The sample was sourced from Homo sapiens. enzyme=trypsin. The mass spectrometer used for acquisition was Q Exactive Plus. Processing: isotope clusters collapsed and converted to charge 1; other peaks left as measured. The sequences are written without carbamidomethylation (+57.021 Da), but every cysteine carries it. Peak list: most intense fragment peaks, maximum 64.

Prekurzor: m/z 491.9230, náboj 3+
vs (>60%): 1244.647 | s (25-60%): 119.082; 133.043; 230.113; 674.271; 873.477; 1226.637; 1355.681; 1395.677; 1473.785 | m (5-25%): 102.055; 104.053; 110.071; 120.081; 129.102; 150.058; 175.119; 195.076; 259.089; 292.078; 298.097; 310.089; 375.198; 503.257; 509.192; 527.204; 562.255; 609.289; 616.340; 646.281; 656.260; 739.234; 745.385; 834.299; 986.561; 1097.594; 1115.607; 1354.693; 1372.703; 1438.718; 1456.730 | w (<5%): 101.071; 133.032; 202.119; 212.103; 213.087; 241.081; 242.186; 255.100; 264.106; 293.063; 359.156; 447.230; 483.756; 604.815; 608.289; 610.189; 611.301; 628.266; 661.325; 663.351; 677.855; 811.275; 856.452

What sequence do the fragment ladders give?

The precursor is at m/z 491.9230, its charge is 3+, and its neutral mass is 1472.747 Da.

y series, read from the C-terminus, starting from water plus a proton (19.018):
y1 175.119: +156.101 = R
y3 375.198: +200.079 = a gap that could be A + E
y4 503.257: +128.059 = Q
y5 616.340: +113.083 = L/I
y6 745.385: +129.045 = E
y7 873.477: +128.092 = K
y8 986.561: +113.084 = L/I
y9 1115.607: +129.046 = E
y10 1244.647: +129.040 = E
y11 1372.703: +128.056 = Q
Difference between MH+ and the last y ion: 101.05 = T

b ladder, starting at 1.007 for a proton, read from the N-terminus:
b2 230.113: +229.106 = a gap that could be Q + T
b3 359.156: +129.043 = E

So far the sequence reads TQEELKELQ<200.079>R, with masses in place of the unread parts. Mass does not tell L from I, so L stands for either.

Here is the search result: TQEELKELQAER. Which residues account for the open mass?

The gap of 200.079 is AE, calculated 200.080.
Calculated mass 1472.747 Da; observed 1472.747 Da.

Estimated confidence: 0.99
Peak assignments: imm. Q (101.071); imm. E (102.055); y1 (175.119); a2 (202.119); b2-H2O (212.103); b2-NH3 (213.087); b2 (230.113); int(LK) (242.186); b3 (359.156); y3 (375.198); y4 (503.257); y5 (616.340); y11-H2O(2+) (677.855); y6 (745.385); y7-NH3 (856.452); y7 (873.477); y8 (986.561); y9-H2O (1097.594); y9 (1115.607); y10-H2O (1226.637); y10 (1244.647); y11-H2O (1354.693); y11-NH3 (1355.681); y11 (1372.703)